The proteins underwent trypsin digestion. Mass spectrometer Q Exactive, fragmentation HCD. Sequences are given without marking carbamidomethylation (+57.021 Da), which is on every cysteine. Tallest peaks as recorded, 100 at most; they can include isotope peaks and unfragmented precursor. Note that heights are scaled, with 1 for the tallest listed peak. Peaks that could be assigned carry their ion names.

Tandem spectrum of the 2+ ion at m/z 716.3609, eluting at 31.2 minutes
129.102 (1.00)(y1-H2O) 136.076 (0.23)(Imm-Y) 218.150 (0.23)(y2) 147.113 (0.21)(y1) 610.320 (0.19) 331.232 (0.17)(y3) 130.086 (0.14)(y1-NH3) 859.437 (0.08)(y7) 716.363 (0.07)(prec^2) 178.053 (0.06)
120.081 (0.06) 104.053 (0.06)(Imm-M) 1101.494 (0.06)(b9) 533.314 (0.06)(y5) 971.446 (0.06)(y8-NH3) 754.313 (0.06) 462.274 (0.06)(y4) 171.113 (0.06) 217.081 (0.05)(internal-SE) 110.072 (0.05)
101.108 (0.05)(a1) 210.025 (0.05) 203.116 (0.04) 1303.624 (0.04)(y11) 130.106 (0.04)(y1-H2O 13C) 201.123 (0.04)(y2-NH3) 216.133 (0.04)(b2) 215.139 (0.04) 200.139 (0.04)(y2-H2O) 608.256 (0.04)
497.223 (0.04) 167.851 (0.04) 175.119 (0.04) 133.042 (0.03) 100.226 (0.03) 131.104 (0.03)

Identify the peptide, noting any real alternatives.
1) KSEVEYYAMLAK	secure, 99%

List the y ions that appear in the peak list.
y1, y2, y3, y4, y5, y7 and y11.

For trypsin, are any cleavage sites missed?
The count is 1, after K1.

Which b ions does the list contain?
b2 and b9.

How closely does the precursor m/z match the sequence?
Theoretical m/z 716.3631; mass error -3.0 ppm.